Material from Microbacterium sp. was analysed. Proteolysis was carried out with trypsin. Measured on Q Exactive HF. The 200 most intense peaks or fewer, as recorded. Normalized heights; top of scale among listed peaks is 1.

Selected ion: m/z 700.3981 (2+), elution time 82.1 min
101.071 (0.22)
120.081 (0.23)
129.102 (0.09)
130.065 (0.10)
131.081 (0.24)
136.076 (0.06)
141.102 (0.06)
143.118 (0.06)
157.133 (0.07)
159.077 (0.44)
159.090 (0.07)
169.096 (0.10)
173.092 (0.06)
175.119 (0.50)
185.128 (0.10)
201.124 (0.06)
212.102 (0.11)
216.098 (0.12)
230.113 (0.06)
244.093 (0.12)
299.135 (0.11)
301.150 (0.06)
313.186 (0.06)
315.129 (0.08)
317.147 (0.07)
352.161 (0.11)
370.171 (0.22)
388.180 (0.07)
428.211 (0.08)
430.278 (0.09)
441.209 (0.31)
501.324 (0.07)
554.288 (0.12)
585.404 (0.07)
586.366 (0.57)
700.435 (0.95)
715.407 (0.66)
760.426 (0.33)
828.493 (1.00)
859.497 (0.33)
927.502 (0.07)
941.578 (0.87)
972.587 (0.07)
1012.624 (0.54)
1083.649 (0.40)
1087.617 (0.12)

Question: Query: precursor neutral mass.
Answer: The calculation (m/z − 1.00728) × 2 returns 1398.782 Da.

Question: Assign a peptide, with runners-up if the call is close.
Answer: SAGTAALIEGVAALR
ID confidence: confident, 99%

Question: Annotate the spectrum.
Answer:
a(2)	131.08
internal AL-CO	157.13
b(2)	159.08
internal TA	173.09
y(1)	175.12
internal AL	185.13
internal AGT-H2O	212.10
b(3)	216.10
internal AGT	230.11
b(4)-H2O	299.14
internal AGTA	301.15
b(4)	317.15
b(5)-H2O	370.17
b(5)	388.18
y(4)	430.28
b(6)-H2O	441.21
b(7)-H2O	554.29
y(6)	586.37
y(7)	715.41
y(8)	828.49
y(9)	941.58
y(10)	1012.62
y(11)	1083.65

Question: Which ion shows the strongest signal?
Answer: The peak at m/z 828.493 belongs to y(8), i.e. the last 8 residues (IEGVAALR), charge 1+.

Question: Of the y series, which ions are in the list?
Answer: y1, y4, y6, y7, y8, y9, y10 and y11.

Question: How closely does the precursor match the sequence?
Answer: Calculated m/z 700.3988 implies an error of -1.0 ppm.